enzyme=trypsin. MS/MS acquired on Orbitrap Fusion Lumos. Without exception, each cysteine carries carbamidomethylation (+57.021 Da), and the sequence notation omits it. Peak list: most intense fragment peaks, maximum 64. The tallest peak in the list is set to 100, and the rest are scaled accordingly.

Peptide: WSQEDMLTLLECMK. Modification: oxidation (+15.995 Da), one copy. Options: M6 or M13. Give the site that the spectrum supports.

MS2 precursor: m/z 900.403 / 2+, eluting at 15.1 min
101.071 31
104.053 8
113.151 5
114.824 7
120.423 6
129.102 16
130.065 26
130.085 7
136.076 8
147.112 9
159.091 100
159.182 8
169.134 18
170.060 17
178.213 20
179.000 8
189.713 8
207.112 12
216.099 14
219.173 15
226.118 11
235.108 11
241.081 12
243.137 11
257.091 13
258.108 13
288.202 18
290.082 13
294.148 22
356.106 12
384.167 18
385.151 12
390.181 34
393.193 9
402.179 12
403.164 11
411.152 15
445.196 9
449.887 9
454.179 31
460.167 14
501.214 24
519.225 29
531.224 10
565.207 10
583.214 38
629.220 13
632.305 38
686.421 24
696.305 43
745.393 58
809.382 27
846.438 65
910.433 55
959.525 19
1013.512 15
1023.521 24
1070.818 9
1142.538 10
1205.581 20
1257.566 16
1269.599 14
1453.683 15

The assignment to M13 agrees with y4 at 583.214, y5 at 696.305 and y7 at 910.433, while the assignment to M6 does not. M13 is the modified position, so the peptide reads WSQEDMLTLLECM[+15.9949]K.

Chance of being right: 0.99
Annotation: [(101.071, "imm. Q"), (104.053, "imm. M"), (129.102, "y1-H2O"), (130.085, "y1-NH3"), (147.112, "y1"), (159.091, "imm. W"), (294.148, "y2"), (384.167, "b3-H2O"), (385.151, "b3-NH3"), (390.181, "y3-CH4SO"), (402.179, "b3"), (403.164, "internal LEC"), (454.179, "y3"), (460.167, "internal SQED"), (519.225, "y4-CH4SO"), (531.224, "b4"), (565.207, "y4-H2O"), (583.214, "y4"), (629.220, "b5-NH3"), (632.305, "y5-CH4SO"), (696.305, "y5"), (745.393, "y6-CH4SO"), (809.382, "y6"), (846.438, "y7-CH4SO"), (910.433, "y7"), (959.525, "y8-CH4SO"), (1023.521, "y8"), (1269.599, "y10")]